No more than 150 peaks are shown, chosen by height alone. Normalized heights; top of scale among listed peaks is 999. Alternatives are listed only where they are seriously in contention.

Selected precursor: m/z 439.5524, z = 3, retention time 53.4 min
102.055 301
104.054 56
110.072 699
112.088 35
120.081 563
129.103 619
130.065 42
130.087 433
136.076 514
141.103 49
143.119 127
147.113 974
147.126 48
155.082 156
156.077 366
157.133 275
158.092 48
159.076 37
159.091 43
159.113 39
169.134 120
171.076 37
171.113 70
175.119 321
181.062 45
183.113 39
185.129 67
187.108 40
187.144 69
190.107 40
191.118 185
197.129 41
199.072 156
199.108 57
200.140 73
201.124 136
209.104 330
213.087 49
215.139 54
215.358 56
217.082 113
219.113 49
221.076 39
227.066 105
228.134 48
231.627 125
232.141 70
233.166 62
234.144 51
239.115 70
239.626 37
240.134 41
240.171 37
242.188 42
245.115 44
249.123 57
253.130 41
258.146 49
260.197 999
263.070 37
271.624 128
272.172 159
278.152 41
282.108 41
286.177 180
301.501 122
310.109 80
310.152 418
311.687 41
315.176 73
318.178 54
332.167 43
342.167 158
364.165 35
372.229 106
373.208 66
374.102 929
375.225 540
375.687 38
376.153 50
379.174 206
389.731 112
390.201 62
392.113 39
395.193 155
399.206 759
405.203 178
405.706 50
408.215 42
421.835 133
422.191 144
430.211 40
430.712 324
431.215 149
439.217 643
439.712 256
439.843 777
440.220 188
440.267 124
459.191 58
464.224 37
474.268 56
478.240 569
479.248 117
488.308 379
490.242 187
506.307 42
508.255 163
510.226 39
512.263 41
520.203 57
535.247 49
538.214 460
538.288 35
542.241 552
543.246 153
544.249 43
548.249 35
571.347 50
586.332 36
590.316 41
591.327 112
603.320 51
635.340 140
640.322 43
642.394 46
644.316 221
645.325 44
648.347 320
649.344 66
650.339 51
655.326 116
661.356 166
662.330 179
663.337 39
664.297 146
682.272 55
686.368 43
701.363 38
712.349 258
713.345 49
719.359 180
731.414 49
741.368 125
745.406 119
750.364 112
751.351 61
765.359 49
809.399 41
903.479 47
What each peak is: y1 (175.119), y2 (232.141), y3 (379.174), y4 (542.241), y4²⁺ (271.624), y5 (655.326), y6 (712.349), y7 (809.399), y7²⁺ (405.203), b2 (209.104), b3 (310.152), b5 (508.255), b7 (662.330), y1-NH3 (158.092), y3-CH4SO (315.176), y4-CH4SO (478.240), y4-CH4SO²⁺ (239.626), y5-CH4SO (591.327), y6-CH4SO (648.347), y7-CH4SO (745.406), b5-H2O (490.242), b7-H2O (644.316), imm(M) (104.054), imm(H) (110.072), imm(R-NH3) (112.088), imm(Y) (136.076), y7²⁺+i (405.706), y4-CH4SO+i (479.248), y4+i (543.246), y4+2i (544.249), b7-H2O+i (645.325), b7+i (663.337)
Best match: AHTPTPGIYM[Oxidation]GR, 0.99
PTMs: oxidation on M10; Precursor mass error: +0.8 ppm; Matched intensity: 27%; Cleavages seen: 9 of 11; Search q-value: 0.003; Observed mass: 1315.635 Da

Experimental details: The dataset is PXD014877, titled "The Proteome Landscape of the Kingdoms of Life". Sample conditions: organism: Gallus gallus; fraction: high-pH fraction 7. The protease used was trypsin. MS/MS on Q Exactive, fragmentation by HCD.